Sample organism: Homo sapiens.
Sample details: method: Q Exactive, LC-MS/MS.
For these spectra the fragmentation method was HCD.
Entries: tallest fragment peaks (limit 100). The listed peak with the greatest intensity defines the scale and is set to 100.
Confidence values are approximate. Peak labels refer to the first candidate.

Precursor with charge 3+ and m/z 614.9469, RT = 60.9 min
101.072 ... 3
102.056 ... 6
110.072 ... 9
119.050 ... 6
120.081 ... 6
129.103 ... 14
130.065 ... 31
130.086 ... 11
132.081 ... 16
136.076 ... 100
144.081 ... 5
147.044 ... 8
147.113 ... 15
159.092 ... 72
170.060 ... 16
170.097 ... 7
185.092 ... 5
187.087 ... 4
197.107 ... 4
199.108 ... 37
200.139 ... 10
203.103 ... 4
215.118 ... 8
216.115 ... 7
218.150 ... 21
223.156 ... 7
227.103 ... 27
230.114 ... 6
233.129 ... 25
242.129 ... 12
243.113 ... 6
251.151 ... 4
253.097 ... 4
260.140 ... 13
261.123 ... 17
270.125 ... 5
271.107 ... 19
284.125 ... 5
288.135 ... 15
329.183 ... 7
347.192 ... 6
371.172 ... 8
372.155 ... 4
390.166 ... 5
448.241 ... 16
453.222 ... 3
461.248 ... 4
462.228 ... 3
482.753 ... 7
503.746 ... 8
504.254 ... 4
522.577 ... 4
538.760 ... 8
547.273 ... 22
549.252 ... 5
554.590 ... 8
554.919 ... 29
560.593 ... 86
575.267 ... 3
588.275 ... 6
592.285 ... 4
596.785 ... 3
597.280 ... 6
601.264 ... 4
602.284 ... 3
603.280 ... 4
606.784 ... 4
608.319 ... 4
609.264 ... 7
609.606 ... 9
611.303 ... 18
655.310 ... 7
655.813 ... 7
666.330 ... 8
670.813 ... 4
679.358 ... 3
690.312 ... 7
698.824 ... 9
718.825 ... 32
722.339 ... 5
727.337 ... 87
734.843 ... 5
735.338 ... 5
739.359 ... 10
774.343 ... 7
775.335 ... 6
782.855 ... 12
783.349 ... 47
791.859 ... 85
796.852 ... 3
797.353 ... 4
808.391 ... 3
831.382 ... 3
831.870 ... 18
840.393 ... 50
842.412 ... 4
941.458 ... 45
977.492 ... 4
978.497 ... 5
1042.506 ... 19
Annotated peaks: 461.248: y4; 608.319: y5; 679.358: y6; 808.391: y7; 482.753: y8^2; 547.273: y9^2; 655.310: y11^2; 698.824: y12^2; 727.337: y13^2; 791.859: y14^2; 840.393: y15^2; 560.593: y15^3; 261.123: b2; 390.166: b3; 538.760: y9-NH3^2; 603.280: y10-NH3^2; 690.312: y12-NH3^2; 718.825: y13-NH3^2; 782.855: y14-H2O^2; 783.349: y14-NH3^2; 831.382: y15-H2O^2; 831.870: y15-NH3^2; 243.113: b2-H2O; 372.155: b3-H2O; 233.129: a2; 609.264: prec-NH3^3; 199.108: int(PE-CO); 227.103: int(PE); 284.125: int(PEG); 504.254: int(REAF); 102.056: Imm-E; 120.081: Imm-F; 136.076: Imm-Y; 655.813: y11^2 isotope
Best match: YPEGSSEEREAFTRAN, 0.99
Mods: none
Chemical formula: C77H115N23O30
Calculated mass: 1841.8180 Da
Precursor mass error: +0.5 ppm
Share of listed intensity explained: 54%
Cleavages seen: 11 of 15